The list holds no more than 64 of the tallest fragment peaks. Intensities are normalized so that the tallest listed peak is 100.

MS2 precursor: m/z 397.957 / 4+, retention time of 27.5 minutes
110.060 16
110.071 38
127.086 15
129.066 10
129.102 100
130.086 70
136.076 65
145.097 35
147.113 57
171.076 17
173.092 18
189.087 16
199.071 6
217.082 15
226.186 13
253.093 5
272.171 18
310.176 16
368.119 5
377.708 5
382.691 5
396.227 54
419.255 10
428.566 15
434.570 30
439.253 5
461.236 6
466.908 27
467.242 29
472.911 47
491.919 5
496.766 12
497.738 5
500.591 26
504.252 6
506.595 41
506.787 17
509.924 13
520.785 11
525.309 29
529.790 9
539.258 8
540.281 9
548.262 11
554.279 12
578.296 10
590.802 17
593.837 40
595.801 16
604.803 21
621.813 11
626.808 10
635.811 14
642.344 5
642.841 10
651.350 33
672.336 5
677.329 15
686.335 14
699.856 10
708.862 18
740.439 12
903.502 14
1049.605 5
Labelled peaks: 147.11 -> y1 +K, 310.18 -> y2 +Y, 1049.61 -> y8, 525.31 -> y8 2+, 593.84 -> y9 2+ +H, 396.23 -> y9 3+, 651.35 -> y10 2+ +D, 434.57 -> y10 3+, 708.86 -> y11 2+ +D, 472.91 -> y11 3+, 506.60 -> y12 3+ +T, 173.09 -> b2 +AT, 129.10 -> y1-H2O, 130.09 -> y1-NH3, 642.34 -> y10-H2O 2+, 642.84 -> y10-NH3 2+, 699.86 -> y11-H2O 2+, 145.10 -> a2, 189.09 -> TD-CO internal, 199.07 -> TD-H2O internal, 217.08 -> TD internal, 253.09 -> DH internal, 368.12 -> DDH internal, 110.07 -> H immonium, 136.08 -> Y immonium
Putative peptide: ATDDHNKRVELYK, high
Chemical formula: C68H109N21O23
Theoretical neutral mass: 1587.8005 Da
Share of listed intensity explained: 61%
Bonds covered: 7 of 12
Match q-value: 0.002
Neutral mass: 1587.799 Da

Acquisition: Protease used: trypsin. Spectra were recorded on Q Exactive HF using HCD fragmentation.